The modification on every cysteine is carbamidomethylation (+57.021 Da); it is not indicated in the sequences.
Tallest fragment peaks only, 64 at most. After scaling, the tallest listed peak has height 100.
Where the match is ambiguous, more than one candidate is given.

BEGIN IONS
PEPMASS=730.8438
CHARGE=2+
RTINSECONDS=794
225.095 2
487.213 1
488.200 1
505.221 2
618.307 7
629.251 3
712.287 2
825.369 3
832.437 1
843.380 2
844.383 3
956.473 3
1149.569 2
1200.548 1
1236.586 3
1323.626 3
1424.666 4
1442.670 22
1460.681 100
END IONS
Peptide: HSSSTETIIQDDK (prob. 0.99)
Elemental formula: C59H97N17O26
Theoretical neutral mass: 1459.6791 Da
Matched intensity: 82%
Backbone bonds with an ion: 6 of 12
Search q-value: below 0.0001
Precursor neutral mass: 1459.673 Da
Order not shown by the fragments: S4-E6, T7-I8, Q10-K13
Ions assigned:
225.095  b2+
487.213  y4-H2O+
488.200  y4-NH3+
505.221  y4+
618.307  y5+
629.251  b6+
712.287  b7-H2O+
825.369  b8-H2O+
832.437  y7+
843.380  b8+
956.473  b9+
1149.569  y10+
1236.586  y11+
1323.626  y12+
1460.681  precursor+

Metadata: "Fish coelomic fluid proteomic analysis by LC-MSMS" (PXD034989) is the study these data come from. Proteins were proteolysed with trypsin. Mass spectrometer used: timsTOF Pro.